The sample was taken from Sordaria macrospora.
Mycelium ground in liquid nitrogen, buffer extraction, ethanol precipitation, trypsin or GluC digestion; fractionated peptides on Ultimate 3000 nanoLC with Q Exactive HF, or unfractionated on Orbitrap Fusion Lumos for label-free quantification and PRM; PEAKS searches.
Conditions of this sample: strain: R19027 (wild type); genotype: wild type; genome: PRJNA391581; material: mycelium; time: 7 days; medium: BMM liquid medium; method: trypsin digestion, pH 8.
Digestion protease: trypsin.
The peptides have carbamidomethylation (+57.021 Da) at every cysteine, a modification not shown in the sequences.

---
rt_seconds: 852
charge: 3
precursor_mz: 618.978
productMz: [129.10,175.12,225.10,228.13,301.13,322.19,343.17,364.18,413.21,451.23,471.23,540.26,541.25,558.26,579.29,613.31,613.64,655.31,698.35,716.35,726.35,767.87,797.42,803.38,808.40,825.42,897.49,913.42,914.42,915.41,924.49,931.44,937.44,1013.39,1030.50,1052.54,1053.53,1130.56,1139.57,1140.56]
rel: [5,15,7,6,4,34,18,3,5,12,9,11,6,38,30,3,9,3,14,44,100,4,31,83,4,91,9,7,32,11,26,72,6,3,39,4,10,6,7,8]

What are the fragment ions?
175.12 (y1), 322.19 (y2), 451.23 (y3), 579.29 (y4), 716.35 (y5), 803.38 (y6), 931.44 (y7), 1030.50 (y8), 343.17 (b3), 471.23 (b4), 558.26 (b5), 655.31 (b6), 726.35 (b7), 825.42 (b8), 413.21 (b8++), 924.49 (b9), 1052.54 (b10), 1139.57 (b11), 540.26 (b5-H2O), 698.35 (a7), 797.42 (a8), 613.31 (prec-NH3+++), 225.10 (internal-SH), 228.13 (internal-VQ), 1140.56 (b11 isotope)

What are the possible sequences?
- RADQSPAVVQSHQEFR, very high

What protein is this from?
Ankyrin repeat protein (SMACR_04900, A0A8S8ZRJ0), residues 101 to 116.

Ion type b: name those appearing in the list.
b3, b4, b5, b6, b7, b8, b9, b10 and b11.

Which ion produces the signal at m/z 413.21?
At m/z 413.21: b8++, corresponding to the first 8 residues (RADQSPAV), charge 2+.